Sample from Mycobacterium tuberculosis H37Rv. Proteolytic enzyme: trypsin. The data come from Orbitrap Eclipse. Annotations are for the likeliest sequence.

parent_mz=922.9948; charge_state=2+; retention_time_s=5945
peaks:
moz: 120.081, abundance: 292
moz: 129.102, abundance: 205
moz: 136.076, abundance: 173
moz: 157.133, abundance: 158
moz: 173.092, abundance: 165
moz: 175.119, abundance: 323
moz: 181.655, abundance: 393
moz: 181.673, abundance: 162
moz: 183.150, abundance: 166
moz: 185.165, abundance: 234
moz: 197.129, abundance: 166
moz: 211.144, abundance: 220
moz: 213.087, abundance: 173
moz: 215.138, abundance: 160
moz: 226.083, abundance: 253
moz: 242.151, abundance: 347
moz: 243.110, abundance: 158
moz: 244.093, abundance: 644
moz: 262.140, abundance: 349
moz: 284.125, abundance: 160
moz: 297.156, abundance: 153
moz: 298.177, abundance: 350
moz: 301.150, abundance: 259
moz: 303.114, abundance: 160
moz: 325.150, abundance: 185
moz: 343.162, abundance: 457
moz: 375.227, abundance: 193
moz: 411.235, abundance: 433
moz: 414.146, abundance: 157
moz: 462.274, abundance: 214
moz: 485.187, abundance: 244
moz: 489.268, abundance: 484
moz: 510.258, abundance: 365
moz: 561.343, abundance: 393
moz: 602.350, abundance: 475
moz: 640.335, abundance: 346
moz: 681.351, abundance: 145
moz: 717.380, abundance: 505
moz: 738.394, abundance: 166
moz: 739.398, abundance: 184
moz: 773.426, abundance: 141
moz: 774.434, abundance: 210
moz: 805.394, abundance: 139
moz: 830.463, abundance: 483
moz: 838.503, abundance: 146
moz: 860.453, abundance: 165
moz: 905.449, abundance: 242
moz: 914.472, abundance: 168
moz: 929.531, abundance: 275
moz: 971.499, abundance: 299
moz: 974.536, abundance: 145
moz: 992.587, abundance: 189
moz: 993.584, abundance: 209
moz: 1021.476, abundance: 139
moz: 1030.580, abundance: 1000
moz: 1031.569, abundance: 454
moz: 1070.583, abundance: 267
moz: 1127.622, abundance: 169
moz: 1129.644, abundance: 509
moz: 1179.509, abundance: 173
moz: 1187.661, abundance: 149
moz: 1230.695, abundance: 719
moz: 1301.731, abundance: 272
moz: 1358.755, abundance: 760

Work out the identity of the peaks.
y2 +DK at 262.140 | y3 +I at 375.227 | y4 +N at 489.268 | y5 +I at 602.350 | y6 +D at 717.380 | y7 +L at 830.463 | y8 +V at 929.531 | y9 +T at 1030.580 | y10 +V at 1129.644 | y11 +T at 1230.695 | y12 +A at 1301.731 | y13 +G at 1358.755 | y1-H2O at 129.102 | a2 at 157.133 | parent-NH3^2 at 914.472 | int ANG at 243.110 | int NGM at 303.114 | int DIN at 343.162

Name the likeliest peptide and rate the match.
IANGMGATVTVLDINIDK, probability 99%